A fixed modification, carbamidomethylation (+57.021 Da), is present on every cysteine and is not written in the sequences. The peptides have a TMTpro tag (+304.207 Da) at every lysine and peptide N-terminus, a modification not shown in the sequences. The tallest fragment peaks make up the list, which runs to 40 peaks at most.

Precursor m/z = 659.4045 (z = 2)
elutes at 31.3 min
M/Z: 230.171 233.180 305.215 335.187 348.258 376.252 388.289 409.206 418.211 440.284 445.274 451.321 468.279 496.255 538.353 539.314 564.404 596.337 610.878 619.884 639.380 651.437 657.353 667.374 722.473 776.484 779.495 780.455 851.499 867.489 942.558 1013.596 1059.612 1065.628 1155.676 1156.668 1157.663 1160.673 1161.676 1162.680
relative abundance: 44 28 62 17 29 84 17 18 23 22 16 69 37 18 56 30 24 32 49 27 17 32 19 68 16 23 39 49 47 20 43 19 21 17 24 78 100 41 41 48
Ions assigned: 451.32 y1, 538.35 y2, 651.44 y3, 722.47 y4, 779.50 y5, 942.56 y6, 376.25 b1, 539.31 b2, 596.34 b3, 667.37 b4, 780.46 b5, 867.49 b6, 348.26 a1, 639.38 a4, 305.22 whole tag
Putative IDs:
- AYGALSK [very strong]
Modifications: only the fixed ones
Theoretical neutral mass: 1316.7949 Da
Precursor error: -0.4 ppm
Explained intensity: 44%
Cleavages seen: 6 of 6
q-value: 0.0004
Organism: Homo sapiens
Stretches of unproven order: none

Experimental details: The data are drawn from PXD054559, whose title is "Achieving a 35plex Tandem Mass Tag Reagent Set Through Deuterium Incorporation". Derived from Homo sapiens. Sample details: material: cells. enzyme=trypsin. The peptide ions were fragmented by HCD.